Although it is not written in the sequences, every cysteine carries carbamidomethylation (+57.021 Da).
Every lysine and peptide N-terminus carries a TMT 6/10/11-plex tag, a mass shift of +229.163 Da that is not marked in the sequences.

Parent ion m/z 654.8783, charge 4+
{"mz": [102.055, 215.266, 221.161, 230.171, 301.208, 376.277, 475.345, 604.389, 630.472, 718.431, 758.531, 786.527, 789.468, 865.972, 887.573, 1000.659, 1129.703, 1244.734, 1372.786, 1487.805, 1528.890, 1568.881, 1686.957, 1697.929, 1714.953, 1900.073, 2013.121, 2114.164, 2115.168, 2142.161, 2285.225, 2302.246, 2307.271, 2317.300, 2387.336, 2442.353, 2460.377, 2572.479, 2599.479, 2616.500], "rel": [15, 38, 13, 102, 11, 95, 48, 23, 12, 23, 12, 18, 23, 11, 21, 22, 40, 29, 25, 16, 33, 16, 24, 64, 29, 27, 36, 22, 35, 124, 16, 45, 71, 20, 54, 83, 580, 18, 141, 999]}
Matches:
#1 AKQTLENERGELANEVK - confident, 99%
Formula: C104[13C]12H197N28[15N]3O36
Calculated monoisotopic mass: 2615.4851 Da
Error: -0.4 ppm
Intensity explained: 62%
Protein match: Myosin-9 (MYH9, P35579)
Location: 1218-1234
Protein's organism: Homo sapiens
Stretches of unproven order: K2-Q3, N7-E8, G10-E11
Fragment matches: Imm-E (102.055); intact tag (230.171); b1 (301.208); y1 (376.277); y2 (475.345); y3 (604.389); a2 (630.472); y4 (718.431); a3 (758.531); b3 (786.527); y5 (789.468); b4 (887.573); b5 (1000.659); b6 (1129.703); b8 (1372.786); y11 (1487.805); b9 (1528.890); b10-17 (1568.881); a11 (1686.957); b11-17 (1697.929); b11 (1714.953); b14 (2013.121); a15 (2114.164); a15 isotope (2115.168); b15 (2142.161); p (2616.500)

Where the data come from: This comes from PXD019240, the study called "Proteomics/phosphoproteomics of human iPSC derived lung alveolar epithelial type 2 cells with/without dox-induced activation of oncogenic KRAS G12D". Sampled organism(s): Homo sapiens. Experimental condition: strain: iPSC line with NKX2-1 GFP and SFTPC tdTomato reporters; material: iPSC-derived alveolar epithelial type 2 cells; genotype: doxycycline-inducible KRAS G12D in AAVS1; extract: whole proteome; tmt mix: doxycycline vs vehicle. The proteins underwent trypsin digestion. Spectrometer: Q Exactive HF-X. Processing: isotope clusters collapsed and converted to charge 1; other peaks left as measured.